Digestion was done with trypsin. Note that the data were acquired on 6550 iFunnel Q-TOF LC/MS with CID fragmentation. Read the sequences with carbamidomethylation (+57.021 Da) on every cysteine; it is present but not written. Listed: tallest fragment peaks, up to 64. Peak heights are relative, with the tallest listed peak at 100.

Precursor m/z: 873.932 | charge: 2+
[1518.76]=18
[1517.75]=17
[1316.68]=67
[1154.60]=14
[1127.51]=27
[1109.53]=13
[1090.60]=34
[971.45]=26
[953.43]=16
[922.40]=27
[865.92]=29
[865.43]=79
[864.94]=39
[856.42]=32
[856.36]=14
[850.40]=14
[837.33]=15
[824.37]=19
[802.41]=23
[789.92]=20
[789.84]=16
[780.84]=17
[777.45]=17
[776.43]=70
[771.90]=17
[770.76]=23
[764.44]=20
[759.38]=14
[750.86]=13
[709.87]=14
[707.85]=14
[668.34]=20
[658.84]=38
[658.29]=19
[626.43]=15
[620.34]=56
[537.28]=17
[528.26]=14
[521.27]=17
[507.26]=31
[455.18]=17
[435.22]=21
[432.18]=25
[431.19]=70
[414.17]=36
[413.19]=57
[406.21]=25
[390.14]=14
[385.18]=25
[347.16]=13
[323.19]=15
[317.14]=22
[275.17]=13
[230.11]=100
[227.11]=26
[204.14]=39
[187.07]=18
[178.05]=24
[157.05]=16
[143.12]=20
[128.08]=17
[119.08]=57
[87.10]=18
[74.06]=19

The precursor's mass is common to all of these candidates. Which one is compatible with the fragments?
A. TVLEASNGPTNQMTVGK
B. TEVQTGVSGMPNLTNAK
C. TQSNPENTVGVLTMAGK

Candidate C.

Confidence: probable
Interpreted peaks: 204.14 (y2), 406.21 (y4), 507.26 (y5), 620.34 (y6), 776.43 (y8), 1090.60 (y11), 1316.68 (y13), 658.84 (y13^2+), 1517.75 (y15), 759.38 (y15^2+), 230.11 (b2), 317.14 (b3), 431.19 (b4), 971.45 (b9), 1127.51 (b11), 537.28 (y11-NH3^2+), 750.86 (y15-NH3^2+), 413.19 (b4-H2O), 953.43 (b9-H2O), 1109.53 (b11-H2O), 74.06 (a1), 864.94 (precursor-H2O^2+), 865.43 (precursor-NH3^2+), 455.18 (NPEN internal), 1518.76 (y15 M+1)